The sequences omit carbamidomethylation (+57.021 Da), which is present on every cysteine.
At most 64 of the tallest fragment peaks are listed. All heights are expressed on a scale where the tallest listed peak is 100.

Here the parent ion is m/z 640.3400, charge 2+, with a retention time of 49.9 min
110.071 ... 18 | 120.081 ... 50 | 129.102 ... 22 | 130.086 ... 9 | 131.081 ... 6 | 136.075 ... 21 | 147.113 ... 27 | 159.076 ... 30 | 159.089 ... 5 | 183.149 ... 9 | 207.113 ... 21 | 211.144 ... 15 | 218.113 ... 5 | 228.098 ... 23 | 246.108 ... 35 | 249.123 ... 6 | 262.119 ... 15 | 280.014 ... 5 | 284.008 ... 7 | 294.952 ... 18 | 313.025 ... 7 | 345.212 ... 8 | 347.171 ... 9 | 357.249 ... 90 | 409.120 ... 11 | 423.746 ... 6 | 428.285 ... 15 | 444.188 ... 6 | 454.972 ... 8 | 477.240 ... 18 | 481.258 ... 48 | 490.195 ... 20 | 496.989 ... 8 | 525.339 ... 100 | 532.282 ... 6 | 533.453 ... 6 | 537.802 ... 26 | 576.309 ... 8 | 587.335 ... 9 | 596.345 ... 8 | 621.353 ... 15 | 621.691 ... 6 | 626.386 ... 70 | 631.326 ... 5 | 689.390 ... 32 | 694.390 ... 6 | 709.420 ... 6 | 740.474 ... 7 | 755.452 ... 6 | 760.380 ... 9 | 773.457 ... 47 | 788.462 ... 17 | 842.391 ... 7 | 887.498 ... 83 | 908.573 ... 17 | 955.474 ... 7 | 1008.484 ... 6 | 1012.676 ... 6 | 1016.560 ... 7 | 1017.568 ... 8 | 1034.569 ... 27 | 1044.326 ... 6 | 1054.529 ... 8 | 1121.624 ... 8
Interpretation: TGSFNFTPAPLK (confidence 99%)
Modifications: none | Chemical formula: C60H90N14O17 | Calculated monoisotopic mass: 1278.6608 Da | Error: +3.6 ppm | Share of listed intensity explained: 61% | Cleavages seen: 9 of 11 | Observed mass: 1278.665 Da
Peak labels: imm F (120.081), y1-H2O (129.102), y1-NH3 (130.086), a2 (131.081), y1 (147.113), b2 (159.076), int PL-CO (183.149), int PL (211.144), a3 (218.113), b3-H2O (228.098), b3 (246.108), int FT (249.123), int FN (262.119), y3 (357.249), y4 (428.285), b5-NH3 (490.195), y5 (525.339), y6 (626.386), p-H2O(2+) (631.326), y7 (773.457), y8 (887.498), y9-H2O (1016.560), y9-H2O M+1 (1017.568), y9 (1034.569)

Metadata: The sample derives from Homo sapiens. Fragmentation by HCD.